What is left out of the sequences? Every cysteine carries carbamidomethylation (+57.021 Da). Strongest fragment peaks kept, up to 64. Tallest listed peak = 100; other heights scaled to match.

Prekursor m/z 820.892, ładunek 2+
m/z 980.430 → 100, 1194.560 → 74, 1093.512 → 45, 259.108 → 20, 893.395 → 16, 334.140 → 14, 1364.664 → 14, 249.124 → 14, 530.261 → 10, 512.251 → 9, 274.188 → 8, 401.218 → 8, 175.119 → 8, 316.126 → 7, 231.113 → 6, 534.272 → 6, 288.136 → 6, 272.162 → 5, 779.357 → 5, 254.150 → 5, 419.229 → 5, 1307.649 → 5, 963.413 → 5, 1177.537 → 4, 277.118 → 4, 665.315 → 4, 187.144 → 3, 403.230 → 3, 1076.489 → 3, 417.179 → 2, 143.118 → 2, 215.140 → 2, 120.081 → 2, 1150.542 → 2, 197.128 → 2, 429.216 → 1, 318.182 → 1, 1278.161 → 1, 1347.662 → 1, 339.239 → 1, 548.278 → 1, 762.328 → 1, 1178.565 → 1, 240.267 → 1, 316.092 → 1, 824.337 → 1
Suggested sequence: EFGLTISNNMMEVR - 0.99
Formula: C69H113N19O23S2
Monoisotopic mass: 1639.7698 Da
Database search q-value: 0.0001
Interpreted peaks: imm F at 120.081 | y1 at 175.119 | internal-LT-CO at 187.144 | internal-LT-H2O at 197.128 | internal-LT at 215.140 | a2 at 249.124 | internal-GLT-H2O at 254.150 | b2-H2O at 259.108 | internal-GLT at 272.162 | y2 at 274.188 | b2 at 277.118 | b3-H2O at 316.126 | internal-FGL at 318.182 | b3 at 334.140 | y3 at 403.230 | internal-FGLT at 419.229 | b4-H2O at 429.216 | b5-H2O at 530.261 | y4 at 534.272 | b5 at 548.278 | y5 at 665.315 | y6-NH3 at 762.328 | y6 at 779.357 | y7 at 893.395 | y8-NH3 at 963.413 | y8 at 980.430 | y9-NH3 at 1076.489 | y9 at 1093.512 | y10-NH3 at 1177.537 | y10 at 1194.560 | y11 at 1307.649 | y12 at 1364.664

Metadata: The study covers Spodoptera frugiperda and Trichoplusia ni. Recorded for this sample: strain: High Five; material: cells; extract: tryptic peptides, high pH reversed-phase prefractionated; method: MaxQuant Andromeda peak list, HCD FTMS. Proteins were subjected to digestion with trypsin. Peaks come from MaxQuant's processed lists, in which most multiply charged fragments are given as 1+.